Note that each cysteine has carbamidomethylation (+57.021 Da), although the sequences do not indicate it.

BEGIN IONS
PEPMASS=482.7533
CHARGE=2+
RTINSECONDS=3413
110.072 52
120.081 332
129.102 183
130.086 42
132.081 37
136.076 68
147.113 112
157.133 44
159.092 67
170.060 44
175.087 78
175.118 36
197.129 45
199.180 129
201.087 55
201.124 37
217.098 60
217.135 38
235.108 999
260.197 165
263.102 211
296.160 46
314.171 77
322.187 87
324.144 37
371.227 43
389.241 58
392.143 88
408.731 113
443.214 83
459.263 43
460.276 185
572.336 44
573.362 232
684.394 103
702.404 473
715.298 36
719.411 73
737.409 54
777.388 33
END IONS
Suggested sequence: DFEIAELK
Assignment confidence: almost certain, 99%
Chemical formula: C44H69N9O15 | Monoisotopic mass: 963.4913 Da | Intensity explained: 74% | Bonds covered: 6 of 7 | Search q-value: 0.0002 | From protein: Thyroid hormone receptor interactor 11 (Trip11, B2RY51) | Location: 769-776 | Taxon: Mus musculus
Peak annotations: 120.08 (F immonium); 129.10 (y1-18); 130.09 (y1-17); 147.11 (y1); 201.09 (int. AE); 235.11 (a2); 260.20 (y2); 263.10 (b2); 296.16 (int. EIA-18); 314.17 (int. EIA); 371.23 (y3-18); 389.24 (y3); 392.14 (b3); 443.21 (int. EIAE); 460.28 (y4); 573.36 (y5); 684.39 (y6-18); 702.40 (y6)

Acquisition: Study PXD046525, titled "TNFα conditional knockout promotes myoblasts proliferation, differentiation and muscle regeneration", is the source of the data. The sample was obtained from Mus musculus. Sample conditions: material: primary myoblasts; genotype: floxed control (Tnf flox); time: 2 days differentiation; extract: cytoplasmic protein fraction. Cleaved with trypsin. How were the spectra acquired? On Orbitrap Exploris 480, using HCD.